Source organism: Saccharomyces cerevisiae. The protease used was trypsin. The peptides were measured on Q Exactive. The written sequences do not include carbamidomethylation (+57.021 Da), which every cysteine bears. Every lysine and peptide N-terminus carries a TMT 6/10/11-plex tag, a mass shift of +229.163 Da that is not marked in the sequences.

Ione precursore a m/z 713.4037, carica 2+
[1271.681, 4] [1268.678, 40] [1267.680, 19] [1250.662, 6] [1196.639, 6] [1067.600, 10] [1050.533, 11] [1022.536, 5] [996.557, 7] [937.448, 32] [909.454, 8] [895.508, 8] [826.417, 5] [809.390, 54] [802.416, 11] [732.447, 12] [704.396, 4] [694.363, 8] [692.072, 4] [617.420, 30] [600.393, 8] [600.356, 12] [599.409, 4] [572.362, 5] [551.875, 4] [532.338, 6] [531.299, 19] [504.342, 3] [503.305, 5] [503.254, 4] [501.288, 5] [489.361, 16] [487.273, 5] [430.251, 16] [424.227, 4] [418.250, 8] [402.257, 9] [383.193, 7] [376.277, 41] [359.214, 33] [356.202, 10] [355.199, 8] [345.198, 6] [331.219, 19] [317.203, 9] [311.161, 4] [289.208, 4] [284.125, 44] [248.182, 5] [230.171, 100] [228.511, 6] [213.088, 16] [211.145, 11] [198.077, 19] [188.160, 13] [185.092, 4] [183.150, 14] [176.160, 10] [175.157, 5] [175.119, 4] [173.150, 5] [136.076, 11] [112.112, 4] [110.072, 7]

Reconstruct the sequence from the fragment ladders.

A neutral mass of 1424.793 Da follows from the precursor at m/z 713.4037 with charge 2+.

y-ion ladder, read starting at the C-terminus, from H2O plus a proton (19.018):
y1 376.277: +357.259 = K(+229.16)
y2 489.361: +113.084 = L/I
y3 617.420: +128.059 = Q
y4 732.447: +115.027 = D
y5 895.508: +163.061 = Y
y6 996.557: +101.049 = T
y7 1067.600: +71.043 = A
From the final y ion to the whole peptide (MH+): 358.20 = E with the terminal +229.16

b series, N-terminal end first, starting from the mass of a proton (1.007):
b1 359.214: +358.207 = E with the terminal +229.16
b2 430.251: +71.037 = A
b3 531.299: +101.048 = T
b4 694.363: +163.064 = Y
b5 809.390: +115.027 = D
b6 937.448: +128.058 = Q
b7 1050.533: +113.085 = L/I
Last b ion to whole peptide (MH+, less water): 357.26 = K(+229.16)

The matched peptide is EATYDQIK, calculated mass 1424.792 Da. Telling L from I takes more than these masses.

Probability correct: 99%
Identified fragments:
136.076	imm(Y)
230.171	whole tag
331.219	a1
359.214	b1
376.277	y1
402.257	a2
430.251	b2
489.361	y2
503.305	a3
531.299	b3
599.409	y3-H2O
600.393	y3-NH3
617.420	y3
694.363	b4
704.396	precursor-H2O(2+)
732.447	y4
809.390	b5
895.508	y5
909.454	a6
937.448	b6
996.557	y6
1022.536	a7
1050.533	b7
1067.600	y7